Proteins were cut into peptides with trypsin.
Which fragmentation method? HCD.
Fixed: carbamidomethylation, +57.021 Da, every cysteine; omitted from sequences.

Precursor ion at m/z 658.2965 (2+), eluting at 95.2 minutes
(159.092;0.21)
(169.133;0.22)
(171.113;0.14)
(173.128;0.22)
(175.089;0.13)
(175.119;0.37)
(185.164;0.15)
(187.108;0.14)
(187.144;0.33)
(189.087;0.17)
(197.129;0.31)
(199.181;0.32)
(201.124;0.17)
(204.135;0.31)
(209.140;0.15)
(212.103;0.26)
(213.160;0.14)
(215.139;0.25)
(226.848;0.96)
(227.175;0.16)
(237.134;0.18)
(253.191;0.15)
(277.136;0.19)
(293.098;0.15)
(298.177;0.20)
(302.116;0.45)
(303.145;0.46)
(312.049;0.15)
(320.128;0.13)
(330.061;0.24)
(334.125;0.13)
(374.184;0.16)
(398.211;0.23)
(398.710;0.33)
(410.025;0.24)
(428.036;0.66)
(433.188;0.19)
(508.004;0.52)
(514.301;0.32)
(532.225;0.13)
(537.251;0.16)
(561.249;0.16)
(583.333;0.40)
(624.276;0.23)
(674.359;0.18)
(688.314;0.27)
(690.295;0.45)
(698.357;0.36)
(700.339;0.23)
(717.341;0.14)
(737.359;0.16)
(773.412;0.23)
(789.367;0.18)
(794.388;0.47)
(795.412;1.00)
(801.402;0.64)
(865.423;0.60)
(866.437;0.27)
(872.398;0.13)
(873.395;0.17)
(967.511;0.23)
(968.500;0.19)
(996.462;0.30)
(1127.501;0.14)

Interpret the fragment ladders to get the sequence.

At charge 2+, a precursor m/z of 658.2965 gives a neutral mass of 1314.578 Da.

y series, C-terminal end first, starting from the mass of water plus a proton (19.018):
y2 303.145: +284.127 = possibly F + H (order not shown)
y3 374.184: +71.039 = A
y4 537.251: +163.067 = Y
y5 624.276: +87.025 = S
y6 737.359: +113.083 = L/I
y7 794.388: +57.029 = G
y8 865.423: +71.035 = A
y9 996.462: +131.039 = M
y10 1127.501: +131.039 = M
Whole peptide (MH+) minus the last y ion: 188.08 = possibly S + T (order not shown)

Beginning at a proton (1.007), read the b ions from the N-terminus:
b2 189.087: +188.080 = possibly G + M, or S + T (order not shown)
b3 320.128: +131.041 = M

Together the steps give [188.080]MMAGLSYA[284.127], with each open stretch written as its mass. Read L as L or I.

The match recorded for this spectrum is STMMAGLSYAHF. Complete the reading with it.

188.080 Da is ST, whose residues add up to 188.080.
284.127 Da is HF, whose residues add up to 284.127.
Total: 1314.574 Da calculated, 1314.578 Da from the precursor.

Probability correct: 0.99
Peak labels:
865.423  y8
794.388  y7
303.145  y2
302.116  b3-18
996.462  y9
624.276  y5
189.087  b2
737.359  y6
374.184  y3
537.251  y4
1127.501  y10
320.128  b3